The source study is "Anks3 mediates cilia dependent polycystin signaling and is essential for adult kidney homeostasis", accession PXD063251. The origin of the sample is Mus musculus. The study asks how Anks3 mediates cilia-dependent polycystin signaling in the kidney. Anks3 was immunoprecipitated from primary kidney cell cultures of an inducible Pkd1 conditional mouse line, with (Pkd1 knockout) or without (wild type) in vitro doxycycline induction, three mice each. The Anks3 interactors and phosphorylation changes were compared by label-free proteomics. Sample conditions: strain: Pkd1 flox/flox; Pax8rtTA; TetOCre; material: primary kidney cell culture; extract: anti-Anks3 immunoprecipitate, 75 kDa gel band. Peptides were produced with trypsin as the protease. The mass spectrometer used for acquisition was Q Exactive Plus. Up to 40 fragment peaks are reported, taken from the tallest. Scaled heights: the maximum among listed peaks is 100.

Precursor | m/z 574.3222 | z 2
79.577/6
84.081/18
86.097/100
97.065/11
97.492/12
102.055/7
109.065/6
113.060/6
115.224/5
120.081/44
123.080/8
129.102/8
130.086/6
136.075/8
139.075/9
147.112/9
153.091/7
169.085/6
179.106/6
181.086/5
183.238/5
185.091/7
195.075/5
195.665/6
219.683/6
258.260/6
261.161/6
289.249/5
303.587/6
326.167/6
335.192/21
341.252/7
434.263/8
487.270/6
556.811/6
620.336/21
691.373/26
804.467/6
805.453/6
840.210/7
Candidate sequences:
1. ETLLAWVTSK | confident
Modified residues: none
Formula: C53H86N12O16
Error: +1.2 ppm
Matched intensity: 51%
Cleavages seen: 6 of 9
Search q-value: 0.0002
Protein match: Vacuolar fusion protein MON1 homolog B (Mon1b, Q8BMQ8)
Residues: 482-491
Taxon: Mus musculus
Observed mass: 1146.630 Da
Order not fixed by the main ion series: E1-L3, T8-S9
Identified fragments:
147.112  y1 +K
335.192  y3 +TS
434.263  y4 +V
620.336  y5 +W
691.373  y6 +A
804.467  y7 +L
129.102  y1-H2O
130.086  y1-NH3
326.167  b3-H2O
102.055  a1
84.081  immonium K-NH3
86.097  immonium L/I